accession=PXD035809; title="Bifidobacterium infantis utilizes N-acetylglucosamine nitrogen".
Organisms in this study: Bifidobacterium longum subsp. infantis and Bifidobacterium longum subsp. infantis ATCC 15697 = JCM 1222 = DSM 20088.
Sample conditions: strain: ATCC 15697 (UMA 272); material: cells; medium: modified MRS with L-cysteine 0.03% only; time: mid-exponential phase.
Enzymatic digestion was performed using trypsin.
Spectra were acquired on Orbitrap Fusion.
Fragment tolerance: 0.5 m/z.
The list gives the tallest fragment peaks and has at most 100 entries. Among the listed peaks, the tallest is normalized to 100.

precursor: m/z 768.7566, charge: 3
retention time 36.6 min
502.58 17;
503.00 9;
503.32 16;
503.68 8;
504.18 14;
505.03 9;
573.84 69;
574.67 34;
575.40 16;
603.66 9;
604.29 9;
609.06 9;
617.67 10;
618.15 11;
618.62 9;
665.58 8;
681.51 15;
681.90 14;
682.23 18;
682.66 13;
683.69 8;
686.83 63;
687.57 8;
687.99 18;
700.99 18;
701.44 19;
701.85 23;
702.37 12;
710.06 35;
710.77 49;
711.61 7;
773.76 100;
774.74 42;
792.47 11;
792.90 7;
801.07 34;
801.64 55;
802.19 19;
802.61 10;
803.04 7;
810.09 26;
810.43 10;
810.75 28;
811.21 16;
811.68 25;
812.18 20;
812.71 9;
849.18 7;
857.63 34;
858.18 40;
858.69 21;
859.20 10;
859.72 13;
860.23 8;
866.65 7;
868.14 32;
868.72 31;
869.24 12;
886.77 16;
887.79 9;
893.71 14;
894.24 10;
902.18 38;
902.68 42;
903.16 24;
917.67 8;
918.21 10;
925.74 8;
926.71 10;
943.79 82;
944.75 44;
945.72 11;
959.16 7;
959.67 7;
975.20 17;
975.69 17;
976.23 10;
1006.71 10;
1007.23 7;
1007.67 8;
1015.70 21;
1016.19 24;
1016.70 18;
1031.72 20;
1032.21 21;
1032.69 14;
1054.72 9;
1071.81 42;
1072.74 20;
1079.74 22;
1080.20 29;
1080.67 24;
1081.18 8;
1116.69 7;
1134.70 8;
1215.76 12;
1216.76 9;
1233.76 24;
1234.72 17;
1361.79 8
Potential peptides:
#1 ELLDVLAEHNVQGLSIANLQK	99%
Share of listed intensity explained: 38% | Organism: Bifidobacterium longum | Stretches of unproven order: E1-L2, L6-N10, I16-A17, Q20-K21
Annotated peaks: [(502.58, "y4"), (617.67, "b11 2+"), (665.58, "b6-H2O"), (681.51, "b12 2+"), (686.83, "y6"), (710.06, "b13 2+"), (773.76, "y7"), (774.74, "y7 isotope"), (810.09, "b15 2+"), (868.14, "y16 2+"), (886.77, "y8"), (887.79, "y8 isotope"), (902.18, "b17 2+"), (917.67, "y17 2+"), (925.74, "y9-H2O"), (943.79, "y9"), (944.75, "y9 isotope"), (959.16, "b18 2+"), (975.20, "y18 2+"), (1015.70, "b19 2+"), (1031.72, "y19 2+"), (1071.81, "y10"), (1072.74, "y10 isotope"), (1116.69, "b10-H2O"), (1134.70, "b10"), (1233.76, "b11"), (1234.72, "b11 isotope"), (1361.79, "b12")]